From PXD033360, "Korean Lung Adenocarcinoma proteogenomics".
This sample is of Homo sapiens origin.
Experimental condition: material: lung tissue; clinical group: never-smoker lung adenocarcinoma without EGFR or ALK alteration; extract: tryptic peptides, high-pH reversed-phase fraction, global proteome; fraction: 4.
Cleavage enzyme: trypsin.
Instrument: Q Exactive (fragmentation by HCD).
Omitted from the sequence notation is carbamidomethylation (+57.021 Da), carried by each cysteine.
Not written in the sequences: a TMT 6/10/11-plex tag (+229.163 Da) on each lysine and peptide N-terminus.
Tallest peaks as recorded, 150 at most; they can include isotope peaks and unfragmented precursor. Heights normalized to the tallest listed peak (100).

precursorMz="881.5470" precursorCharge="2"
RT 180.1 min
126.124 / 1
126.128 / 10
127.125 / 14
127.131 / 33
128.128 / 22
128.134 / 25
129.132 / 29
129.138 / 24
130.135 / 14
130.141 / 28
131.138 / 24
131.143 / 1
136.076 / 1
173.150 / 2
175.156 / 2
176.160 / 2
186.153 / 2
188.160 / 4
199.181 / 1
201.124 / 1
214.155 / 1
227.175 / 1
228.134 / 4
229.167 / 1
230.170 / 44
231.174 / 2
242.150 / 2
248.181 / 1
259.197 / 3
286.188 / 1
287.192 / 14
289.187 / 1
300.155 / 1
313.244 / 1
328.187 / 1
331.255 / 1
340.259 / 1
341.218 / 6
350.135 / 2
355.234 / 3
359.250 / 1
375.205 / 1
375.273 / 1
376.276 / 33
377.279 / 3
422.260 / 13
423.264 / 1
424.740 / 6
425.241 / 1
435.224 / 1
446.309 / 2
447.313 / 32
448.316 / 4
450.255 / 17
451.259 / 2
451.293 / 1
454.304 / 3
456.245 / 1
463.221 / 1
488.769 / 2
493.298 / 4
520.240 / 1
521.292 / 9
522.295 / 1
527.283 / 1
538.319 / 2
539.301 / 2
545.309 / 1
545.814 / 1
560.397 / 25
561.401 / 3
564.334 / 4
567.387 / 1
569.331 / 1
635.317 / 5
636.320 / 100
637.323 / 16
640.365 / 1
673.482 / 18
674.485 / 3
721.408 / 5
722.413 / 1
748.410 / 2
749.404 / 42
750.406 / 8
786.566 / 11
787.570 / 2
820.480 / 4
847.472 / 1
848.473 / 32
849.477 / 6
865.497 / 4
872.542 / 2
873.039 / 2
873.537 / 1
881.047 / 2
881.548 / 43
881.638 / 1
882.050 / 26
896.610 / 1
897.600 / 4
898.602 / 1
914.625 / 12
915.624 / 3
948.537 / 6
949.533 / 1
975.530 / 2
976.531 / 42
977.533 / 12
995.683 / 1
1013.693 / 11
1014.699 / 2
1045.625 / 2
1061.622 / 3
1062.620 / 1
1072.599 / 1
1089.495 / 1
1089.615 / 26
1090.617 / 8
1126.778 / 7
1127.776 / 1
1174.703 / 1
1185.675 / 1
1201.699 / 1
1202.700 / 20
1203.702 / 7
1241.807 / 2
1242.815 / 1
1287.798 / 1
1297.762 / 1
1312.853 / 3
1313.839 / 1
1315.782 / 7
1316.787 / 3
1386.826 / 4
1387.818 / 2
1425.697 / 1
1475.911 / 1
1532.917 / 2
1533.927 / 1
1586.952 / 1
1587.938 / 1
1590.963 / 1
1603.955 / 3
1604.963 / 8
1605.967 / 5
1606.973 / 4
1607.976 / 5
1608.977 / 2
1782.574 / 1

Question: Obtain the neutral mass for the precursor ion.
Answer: The neutral mass is 1761.079 Da, from (m/z − 1.00728) × 2.

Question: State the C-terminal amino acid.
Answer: The residue is lysine (K).

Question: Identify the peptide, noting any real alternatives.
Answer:
- GYADIVQLLLAK, probability 0.99

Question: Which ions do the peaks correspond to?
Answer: tag reporter (126.124), tag reporter (126.128), tag reporter (127.125), tag reporter (127.131), tag reporter (128.128), tag reporter (128.134), tag reporter (129.132), tag reporter (129.138), tag reporter (130.135), tag reporter (130.141), tag reporter (131.138), tag reporter (131.143), imm Y (136.076), internal LL-CO (199.181), internal QL-CO (214.155), internal LL (227.175), internal VQ (228.134), tag ion (230.170), tag ion isotope (231.174), internal QL (242.150), a1 (259.197), b1 (287.192), internal ADI (300.155), internal DIV (328.187), internal LLL (340.259), internal IVQ (341.218), internal YAD (350.135), internal QLL (355.234), y1-NH3 (359.250), y1 (376.276), y1 isotope (377.279), a2 (422.260), a2 isotope (423.264), y2 (447.313), y2 isotope (448.316), b2 (450.255), b2 isotope (451.259), internal IVQL (454.304), internal DIVQ (456.245), internal YADI (463.221), a3 (493.298), b3 (521.292), b3 isotope (522.295), y3 (560.397), y3 isotope (561.401), b4 (636.320), b4 isotope (637.323), y4 (673.482), y4 isotope (674.485), a5 (721.408), a5 isotope (722.413), b5 (749.404), b5 isotope (750.406), y5 (786.566), y5 isotope (787.570), a6 (820.480), b6 (848.473), b6 isotope (849.477), p-H2O++ (872.542), p-H2O++ isotope (873.039), p-H2O++ 2nd isotope (873.537), p++ (881.548), p++ isotope (882.050), y6-NH3 (897.600), y6-NH3 isotope (898.602), y6 (914.625), y6 isotope (915.624), a7 (948.537), a7 isotope (949.533), b7 (976.531), b7 isotope (977.533), y7 (1013.693), y7 isotope (1014.699), a8 (1061.622), a8 isotope (1062.620), b8-NH3 (1072.599), b8 (1089.615), b8 isotope (1090.617), y8 (1126.778), y8 isotope (1127.776), a9 (1174.703), b9-NH3 (1185.675), b9 (1202.700), b9 isotope (1203.702), y9 (1241.807), y9 isotope (1242.815), b10-H2O (1297.762), y10 (1312.853), b10 (1315.782), b10 isotope (1316.787), b11 (1386.826), b11 isotope (1387.818), y11 (1475.911)

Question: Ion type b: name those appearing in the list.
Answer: b1, b2, b3, b4, b5, b6, b7, b8, b9, b10 and b11.

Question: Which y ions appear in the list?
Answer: y1, y2, y3, y4, y5, y6, y7, y8, y9, y10 and y11.

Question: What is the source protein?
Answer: Osteoclast-stimulating factor 1 (OSTF1, Q92882), residues 151 to 162.